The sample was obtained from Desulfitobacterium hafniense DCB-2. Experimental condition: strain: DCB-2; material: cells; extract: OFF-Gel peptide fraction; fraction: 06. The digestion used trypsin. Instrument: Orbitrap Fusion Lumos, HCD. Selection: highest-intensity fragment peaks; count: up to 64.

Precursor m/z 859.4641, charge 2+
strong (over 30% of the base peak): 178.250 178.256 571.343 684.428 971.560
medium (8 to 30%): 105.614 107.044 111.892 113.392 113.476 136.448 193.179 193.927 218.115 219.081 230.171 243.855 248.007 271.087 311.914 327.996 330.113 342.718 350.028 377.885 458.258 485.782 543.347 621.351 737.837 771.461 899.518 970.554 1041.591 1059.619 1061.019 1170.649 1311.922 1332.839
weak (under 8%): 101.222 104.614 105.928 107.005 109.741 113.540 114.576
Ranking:
- [TMT6plex]-NNILSQAAQAM[Oxidation]LAQ - almost certain, 99%
Modifications: a TMT 6/10/11-plex tag on the N-terminus and oxidation on M11; Share of listed intensity explained: 32%; Backbone bonds with an ion: 8 of 13; Protein match: Flagellin (Dhaf_4189, B8FTV4); Taxon: Desulfitobacterium hafniense; Termini: one end was not made by the enzyme; Order not fixed by the main ion series: N1-N2, Q9-L12, A13-Q14
Marked peaks:
| m/z | ion |
|---|---|
| 218.115 | y2 |
| 230.171 | whole tag |
| 458.258 | b2 |
| 543.347 | a3 |
| 571.343 | b3 |
| 684.428 | b4 |
| 771.461 | b5 |
| 899.518 | b6 |
| 970.554 | b7 |
| 1041.591 | b8 |